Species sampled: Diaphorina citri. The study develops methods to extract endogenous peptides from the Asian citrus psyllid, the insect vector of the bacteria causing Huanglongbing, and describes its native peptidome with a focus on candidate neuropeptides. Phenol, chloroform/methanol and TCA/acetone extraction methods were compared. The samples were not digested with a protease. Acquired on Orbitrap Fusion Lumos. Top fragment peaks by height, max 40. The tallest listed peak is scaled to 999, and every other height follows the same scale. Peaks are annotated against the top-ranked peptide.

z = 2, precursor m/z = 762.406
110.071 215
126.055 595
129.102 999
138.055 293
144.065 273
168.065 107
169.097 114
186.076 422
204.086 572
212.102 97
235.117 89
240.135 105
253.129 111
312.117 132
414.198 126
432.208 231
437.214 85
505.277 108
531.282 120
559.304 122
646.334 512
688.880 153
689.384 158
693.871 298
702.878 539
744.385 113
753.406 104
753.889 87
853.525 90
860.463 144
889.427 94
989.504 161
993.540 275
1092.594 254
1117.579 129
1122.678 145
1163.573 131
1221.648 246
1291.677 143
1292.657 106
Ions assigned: 993.540: y8, 1092.594: y9, 1221.648: y10, 432.208: b4, 531.282: b5, 1163.573: b10, 1291.677: b11, 646.334: b11++, 702.878: b12++, 414.198: b4-H2O, 693.871: b12-H2O++, 753.406: parent-H2O++, 753.889: parent-NH3++
Call: SSKEVFEREAKIT
Match probability: 0.99
Runners-up: none in contention
Molecular formula: C66H110N18O23
Intensity explained: 35%
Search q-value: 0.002
Source protein: Ornithine aminotransferase (LOC103507688, A0A3Q0IPS2)
Protein's organism: Diaphorina citri
Stretches of unproven order: S1-K3, F6-A10